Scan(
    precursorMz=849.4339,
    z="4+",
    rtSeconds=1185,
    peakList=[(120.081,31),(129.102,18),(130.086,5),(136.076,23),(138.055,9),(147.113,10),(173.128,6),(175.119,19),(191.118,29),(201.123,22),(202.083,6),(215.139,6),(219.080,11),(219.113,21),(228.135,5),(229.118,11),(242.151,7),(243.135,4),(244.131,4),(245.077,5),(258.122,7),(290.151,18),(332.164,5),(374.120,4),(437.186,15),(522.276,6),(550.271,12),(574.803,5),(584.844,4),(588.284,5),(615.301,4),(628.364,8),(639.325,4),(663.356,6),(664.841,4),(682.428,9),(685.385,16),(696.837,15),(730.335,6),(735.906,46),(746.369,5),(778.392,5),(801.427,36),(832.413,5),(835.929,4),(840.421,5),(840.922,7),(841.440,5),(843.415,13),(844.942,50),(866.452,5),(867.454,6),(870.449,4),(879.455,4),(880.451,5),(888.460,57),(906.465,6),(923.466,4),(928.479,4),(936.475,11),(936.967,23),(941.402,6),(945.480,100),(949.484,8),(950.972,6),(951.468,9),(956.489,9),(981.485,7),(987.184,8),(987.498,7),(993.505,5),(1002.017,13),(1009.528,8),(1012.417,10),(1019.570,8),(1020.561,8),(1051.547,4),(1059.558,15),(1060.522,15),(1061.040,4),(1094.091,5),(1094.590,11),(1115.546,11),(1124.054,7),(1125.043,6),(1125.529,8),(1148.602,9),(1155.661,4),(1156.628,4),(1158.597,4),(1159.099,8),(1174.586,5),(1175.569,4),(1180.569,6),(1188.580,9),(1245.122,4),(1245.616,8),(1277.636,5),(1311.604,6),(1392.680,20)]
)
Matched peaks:
175.119 → y1
682.428 → y6
584.844 → y11++
628.364 → y12++
685.385 → y13++
735.906 → y14++
801.427 → y15++
844.942 → y16++
888.460 → y17++
945.480 → y18++
1002.017 → y19++
1124.054 → y21++
1188.580 → y22++
1245.122 → y23++
219.113 → b2
290.151 → b3
437.186 → b4
550.271 → b5
663.356 → b6
778.392 → b7
906.465 → b8
1019.570 → b9
1148.602 → b10
574.803 → b10++
1277.636 → b11
639.325 → b11++
1392.680 → b12
696.837 → b12++
835.929 → y16-H2O++
879.455 → y17-H2O++
936.475 → y18-H2O++
936.967 → y18-NH3++
993.505 → y19-NH3++
1115.546 → y21-NH3++
191.118 → a2
522.276 → a5
173.128 → int VT-CO
201.123 → int VT
202.083 → int NS
215.139 → int TL
219.080 → int AM(ox)
228.135 → int IN
229.118 → int ID
243.135 → int LE
244.131 → int DK
245.077 → int ED
332.164 → int AM(ox)I
374.120 → int EED
120.081 → immonium F
1245.616 → y23++ iso1
Best candidate: AFAM(ox)IIDKLEEDINSSMTNSTAASRPPVTLR - 99%
Mods: oxidation on M4 | Elemental formula: C144H240N40O50S2 | Theoretical neutral mass: 3393.6908 Da | Error: +4.6 ppm | Explained intensity: 67% | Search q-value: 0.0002 | Observed mass: 3393.706 Da | Order not shown by the fragments: A1-F2, T21-R25, P26-L30

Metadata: Sample details: strain: H9c2. The proteins had been digested by trypsin. MS/MS fragmentation: HCD.